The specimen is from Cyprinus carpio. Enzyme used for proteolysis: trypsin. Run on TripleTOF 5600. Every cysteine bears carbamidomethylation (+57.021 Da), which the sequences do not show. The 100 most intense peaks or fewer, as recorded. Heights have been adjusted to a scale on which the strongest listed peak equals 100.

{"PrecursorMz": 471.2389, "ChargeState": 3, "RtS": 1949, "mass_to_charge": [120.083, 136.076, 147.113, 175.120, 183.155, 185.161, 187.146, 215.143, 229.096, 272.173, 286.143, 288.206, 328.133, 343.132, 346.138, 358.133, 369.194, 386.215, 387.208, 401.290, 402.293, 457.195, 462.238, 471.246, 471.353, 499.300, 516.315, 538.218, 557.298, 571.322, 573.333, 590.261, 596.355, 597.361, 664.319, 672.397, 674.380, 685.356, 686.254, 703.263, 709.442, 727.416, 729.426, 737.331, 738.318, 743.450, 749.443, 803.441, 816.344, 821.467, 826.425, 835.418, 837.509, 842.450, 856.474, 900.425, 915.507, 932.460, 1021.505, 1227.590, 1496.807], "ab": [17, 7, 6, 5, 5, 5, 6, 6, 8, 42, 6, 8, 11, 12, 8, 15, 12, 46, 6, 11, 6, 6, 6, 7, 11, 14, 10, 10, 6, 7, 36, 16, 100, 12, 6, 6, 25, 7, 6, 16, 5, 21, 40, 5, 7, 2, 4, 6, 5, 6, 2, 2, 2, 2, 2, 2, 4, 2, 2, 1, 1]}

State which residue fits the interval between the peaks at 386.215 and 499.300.
The difference is 113.085, which corresponds to leucine or isoleucine (L/I), residue mass 113.084.

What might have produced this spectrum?
NNEPTM(+15.99)IPIPNR (confidence 99%)

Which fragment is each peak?
y5+	596.355
y3+	386.215
b6+	703.263
b3+	358.133
y4+	499.300
y5+ iso1	597.361
y3-NH3+	369.194
b5-H2O+	538.218
b2+	229.096
b6-NH3+	686.254
y6+	709.442
y1+	175.120
b7+	816.344
y7+	856.474